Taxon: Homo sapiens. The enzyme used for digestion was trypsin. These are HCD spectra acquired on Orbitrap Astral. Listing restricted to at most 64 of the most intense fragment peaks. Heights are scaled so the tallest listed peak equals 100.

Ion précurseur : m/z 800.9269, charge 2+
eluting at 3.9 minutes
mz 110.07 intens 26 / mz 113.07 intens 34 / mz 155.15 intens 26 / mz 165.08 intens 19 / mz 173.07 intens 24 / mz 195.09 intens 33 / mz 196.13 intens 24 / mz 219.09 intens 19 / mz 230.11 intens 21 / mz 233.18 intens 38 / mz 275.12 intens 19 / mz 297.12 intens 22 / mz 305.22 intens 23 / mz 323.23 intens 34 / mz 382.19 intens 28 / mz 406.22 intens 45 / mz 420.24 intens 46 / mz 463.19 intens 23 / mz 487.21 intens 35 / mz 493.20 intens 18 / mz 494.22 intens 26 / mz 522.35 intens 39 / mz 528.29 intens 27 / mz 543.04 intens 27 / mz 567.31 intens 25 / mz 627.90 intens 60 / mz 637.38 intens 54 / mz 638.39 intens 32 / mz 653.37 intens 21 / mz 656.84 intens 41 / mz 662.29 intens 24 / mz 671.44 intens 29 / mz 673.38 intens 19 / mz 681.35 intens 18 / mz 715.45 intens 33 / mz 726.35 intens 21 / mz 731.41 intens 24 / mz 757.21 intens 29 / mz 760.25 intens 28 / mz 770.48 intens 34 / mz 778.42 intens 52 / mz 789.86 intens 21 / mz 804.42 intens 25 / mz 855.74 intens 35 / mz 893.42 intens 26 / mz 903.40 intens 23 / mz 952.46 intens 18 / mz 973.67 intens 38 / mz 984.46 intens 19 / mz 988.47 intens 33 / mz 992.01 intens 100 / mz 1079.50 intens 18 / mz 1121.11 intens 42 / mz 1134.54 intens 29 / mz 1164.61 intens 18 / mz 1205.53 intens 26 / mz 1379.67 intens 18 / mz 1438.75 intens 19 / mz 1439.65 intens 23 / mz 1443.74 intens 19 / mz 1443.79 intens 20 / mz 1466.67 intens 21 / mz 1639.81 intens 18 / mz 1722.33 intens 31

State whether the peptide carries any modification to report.
Yes (a TMTpro tag on the N-terminus and a TMTpro tag on K9).

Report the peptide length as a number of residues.
Its length is 9 residues.

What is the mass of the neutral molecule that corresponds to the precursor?
Computed: 1599.839 Da. Method: (m/z − 1.00728) × 2.

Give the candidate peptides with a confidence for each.
[TMTpro]-DFNPDADAK[TMTpro]
Assignment confidence: confident

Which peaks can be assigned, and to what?
305.22 is cleaved tag | 420.24 is b1 | 522.35 is y2 | 567.31 is b2 | 637.38 is y3 | 653.37 is a3 | 681.35 is b3 | 778.42 is b4 | 893.42 is b5 | 1079.50 is b7

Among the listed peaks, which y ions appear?
y2 and y3.

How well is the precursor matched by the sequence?
Referenced to the computed m/z of 800.9268, the error is +0.2 ppm.

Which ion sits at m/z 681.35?
m/z 681.35 represents b3, namely the first 3 residues (DFN), charge 1+.